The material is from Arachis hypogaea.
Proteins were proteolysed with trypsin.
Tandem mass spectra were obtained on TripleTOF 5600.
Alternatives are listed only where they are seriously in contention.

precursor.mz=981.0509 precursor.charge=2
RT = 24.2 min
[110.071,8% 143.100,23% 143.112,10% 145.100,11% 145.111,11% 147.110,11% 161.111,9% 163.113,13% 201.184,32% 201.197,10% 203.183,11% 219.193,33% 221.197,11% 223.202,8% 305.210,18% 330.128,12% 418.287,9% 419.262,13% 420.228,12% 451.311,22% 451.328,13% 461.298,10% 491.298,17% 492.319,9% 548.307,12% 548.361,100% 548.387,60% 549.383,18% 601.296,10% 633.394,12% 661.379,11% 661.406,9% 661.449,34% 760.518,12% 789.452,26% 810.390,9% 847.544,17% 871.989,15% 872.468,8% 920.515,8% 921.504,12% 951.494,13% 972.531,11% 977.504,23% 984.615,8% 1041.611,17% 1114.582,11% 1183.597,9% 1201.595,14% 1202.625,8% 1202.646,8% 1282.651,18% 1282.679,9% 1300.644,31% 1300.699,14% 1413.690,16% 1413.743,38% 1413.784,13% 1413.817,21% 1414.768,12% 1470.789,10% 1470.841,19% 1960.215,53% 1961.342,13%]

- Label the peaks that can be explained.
  451.311: y1 +K(+304.21), 548.361: y2 +P, 661.449: y3 +L, 760.518: y4 +V, 847.544: y5 +S, 984.615: y6 +H, 1041.611: y7 +G, 1413.817: y10 +LQM, 1470.841: y11 +G, 491.298: b1 +(+304.21)-W, 548.307: b2 +G, 661.406: b3 +L, 789.452: b4 +Q, 920.515: b5 +M, 977.504: b6 +G, 1114.582: b7 +H, 1201.595: b8 +S, 601.296: b8^2+, 1300.699: b9 +V, 1413.743: b10 +L, 1183.597: b8-18, 1282.679: b9-18, 633.394: a3, 972.531: p-17^2+, 110.071: immonium H, 305.210: cleaved tag, 1414.768: b10 isotope

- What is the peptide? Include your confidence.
  #1 (+304.21)-WGLQMGHSVLPK(+304.21) (confidence 99%)

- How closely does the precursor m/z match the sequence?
  Theoretical m/z 981.0662; mass error -15.6 ppm.